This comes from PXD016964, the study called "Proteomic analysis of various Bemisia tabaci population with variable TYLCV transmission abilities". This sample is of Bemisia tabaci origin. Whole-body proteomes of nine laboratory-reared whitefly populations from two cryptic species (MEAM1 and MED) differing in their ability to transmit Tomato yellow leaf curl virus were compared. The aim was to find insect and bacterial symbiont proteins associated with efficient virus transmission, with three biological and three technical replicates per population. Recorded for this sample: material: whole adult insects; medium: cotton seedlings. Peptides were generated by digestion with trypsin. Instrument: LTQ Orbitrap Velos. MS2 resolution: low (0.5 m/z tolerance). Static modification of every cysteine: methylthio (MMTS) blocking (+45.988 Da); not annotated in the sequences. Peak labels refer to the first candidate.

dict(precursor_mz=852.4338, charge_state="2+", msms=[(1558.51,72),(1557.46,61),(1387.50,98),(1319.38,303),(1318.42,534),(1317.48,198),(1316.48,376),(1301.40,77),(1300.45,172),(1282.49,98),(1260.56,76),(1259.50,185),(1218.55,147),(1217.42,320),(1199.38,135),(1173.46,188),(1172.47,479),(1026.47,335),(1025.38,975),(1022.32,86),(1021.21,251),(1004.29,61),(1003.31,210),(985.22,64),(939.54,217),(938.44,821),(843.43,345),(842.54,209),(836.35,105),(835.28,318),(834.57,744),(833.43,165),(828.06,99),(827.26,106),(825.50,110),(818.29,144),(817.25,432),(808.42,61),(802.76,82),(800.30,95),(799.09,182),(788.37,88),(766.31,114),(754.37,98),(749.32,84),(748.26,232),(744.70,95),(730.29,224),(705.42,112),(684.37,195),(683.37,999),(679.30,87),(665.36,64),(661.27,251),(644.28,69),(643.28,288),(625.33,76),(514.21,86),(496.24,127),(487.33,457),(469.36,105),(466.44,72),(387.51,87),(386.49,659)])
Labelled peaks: 487.33: y5+, 683.37: y7+, 754.37: y8+, 938.44: y10+, 1025.38: y11+, 1172.47: y12+, 1259.50: y13+, 1316.48: y14+, 1387.50: y15+, 744.70: y16++, 788.37: y17++, 817.25: y18++, 679.30: b8+, 766.31: b9+, 1021.21: b12+, 1217.42: b14+, 1318.42: b15+, 1557.46: b18+, 665.36: y7-H2O+, 833.43: y9-H2O+, 1558.51: y17-NH3+, 514.21: b7-H2O+, 661.27: b8-H2O+, 748.26: b9-H2O+, 835.28: b10-H2O+, 1003.31: b12-H2O+, 1199.38: b14-H2O+, 1300.45: b15-H2O+, 843.43: precursor-H2O++, 684.37: y7+ isotope, 749.32: b9-H2O+ isotope, 836.35: b10-H2O+ isotope, 939.54: y10+ isotope, 1004.29: b12-H2O+ isotope, 1022.32: b12+ isotope, 1026.47: y11+ isotope, 1173.46: y12+ isotope, 1218.55: b14+ isotope, 1260.56: y13+ isotope, 1301.40: b15-H2O+ isotope, 1317.48: y14+ isotope, 1319.38: b15+ isotope
Top hit: AGSTAGSFSSPAPVTPAAK (firm, 99%)
Modified residues: none
Elemental formula: C74H118N20O26
Calculated mass: 1702.8526 Da
Intensity explained: 74%
Backbone bonds with an ion: 14 of 18
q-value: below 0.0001
Measured neutral mass: 1702.853 Da
Order taken from the database: S10-P11, P13-V14, P16-A18